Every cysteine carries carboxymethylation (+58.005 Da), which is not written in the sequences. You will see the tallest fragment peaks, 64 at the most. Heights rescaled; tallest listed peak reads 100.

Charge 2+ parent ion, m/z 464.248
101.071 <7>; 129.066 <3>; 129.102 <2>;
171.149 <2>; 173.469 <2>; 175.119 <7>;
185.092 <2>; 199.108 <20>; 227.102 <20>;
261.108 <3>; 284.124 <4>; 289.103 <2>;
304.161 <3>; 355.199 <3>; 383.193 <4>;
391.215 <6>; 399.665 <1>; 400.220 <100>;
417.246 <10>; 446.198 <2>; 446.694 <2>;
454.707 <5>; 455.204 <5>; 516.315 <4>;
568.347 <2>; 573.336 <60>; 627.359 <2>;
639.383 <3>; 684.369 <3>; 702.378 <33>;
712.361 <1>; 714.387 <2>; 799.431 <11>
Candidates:
* GAPEGVIER, probability 99%
Mods: none
Elemental formula: C39H66N12O14
Calculated monoisotopic mass: 926.4821 Da
Matched intensity: 88%
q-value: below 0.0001
Precursor neutral mass: 926.481 Da
Ions assigned: 101.07 = a2, 129.07 = b2, 175.12 = y1, 199.11 = internal-PE-CO, 227.10 = internal-PE, 284.12 = internal-PEG, 304.16 = y2, 383.19 = internal-PEGV, 391.22 = y7-H2O²⁺, 400.22 = y7²⁺, 417.25 = y3, 516.32 = y4, 573.34 = y5, 684.37 = y6-H2O, 702.38 = y6, 799.43 = y7

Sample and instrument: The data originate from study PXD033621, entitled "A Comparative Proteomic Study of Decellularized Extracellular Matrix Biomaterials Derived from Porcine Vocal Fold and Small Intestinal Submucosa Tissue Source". Sample: Sus scrofa. Recorded for this sample: material: vocal fold; treatment: decellularized. Digested with trypsin. Acquired on Orbitrap Fusion.